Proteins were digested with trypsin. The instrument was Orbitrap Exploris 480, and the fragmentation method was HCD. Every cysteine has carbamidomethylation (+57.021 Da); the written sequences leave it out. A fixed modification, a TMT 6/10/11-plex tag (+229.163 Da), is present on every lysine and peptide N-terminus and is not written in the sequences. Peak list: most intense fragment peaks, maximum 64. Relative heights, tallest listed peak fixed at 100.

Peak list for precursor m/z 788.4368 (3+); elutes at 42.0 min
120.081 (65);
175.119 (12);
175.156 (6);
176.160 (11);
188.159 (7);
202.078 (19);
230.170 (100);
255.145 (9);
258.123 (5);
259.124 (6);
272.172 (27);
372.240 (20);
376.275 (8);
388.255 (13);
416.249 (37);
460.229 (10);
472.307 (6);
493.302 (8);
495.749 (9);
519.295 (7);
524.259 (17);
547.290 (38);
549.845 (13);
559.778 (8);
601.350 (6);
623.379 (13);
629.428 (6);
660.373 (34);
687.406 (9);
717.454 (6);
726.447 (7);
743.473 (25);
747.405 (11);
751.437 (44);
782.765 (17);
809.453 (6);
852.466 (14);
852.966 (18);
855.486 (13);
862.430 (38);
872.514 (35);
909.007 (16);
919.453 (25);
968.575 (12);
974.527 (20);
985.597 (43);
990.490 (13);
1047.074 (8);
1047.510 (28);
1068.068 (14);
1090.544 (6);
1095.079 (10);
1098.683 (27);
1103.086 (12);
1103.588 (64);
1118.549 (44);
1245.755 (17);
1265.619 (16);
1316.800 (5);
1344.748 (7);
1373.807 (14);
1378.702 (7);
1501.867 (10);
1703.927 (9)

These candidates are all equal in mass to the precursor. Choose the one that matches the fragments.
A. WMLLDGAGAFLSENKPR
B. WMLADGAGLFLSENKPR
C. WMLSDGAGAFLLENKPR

Result: C, WMLSDGAGAFLLENKPR.

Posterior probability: 99%
Ions assigned:
imm(F) 120.081
y1 175.119
tag ion 230.170
y2-NH3 255.145
y2 272.172
y4 2+ 372.240
a1 388.255
b1 416.249
NK internal 472.307
y6 2+ 493.302
a2 519.295
b2 547.290
y7 2+ 549.845
ENK internal 601.350
y8 2+ 623.379
y3 629.428
b3 660.373
y10 2+ 687.406
y4-NH3 726.447
y4 743.473
b4 747.405
y12 2+ 751.437
p-NH3 3+ 782.765
y14 2+ 852.466
y14 2+ isotope 852.966
y5-NH3 855.486
b5 862.430
y5 872.514
y15 2+ 909.007
b6 919.453
y6-NH3 968.575
y16 2+ 974.527
y6 985.597
b7 990.490
b8 1047.510
y7 1098.683
b9 1118.549
y8 1245.755
b10 1265.619
y10 1373.807
b11 1378.702
y12 1501.867
y14 1703.927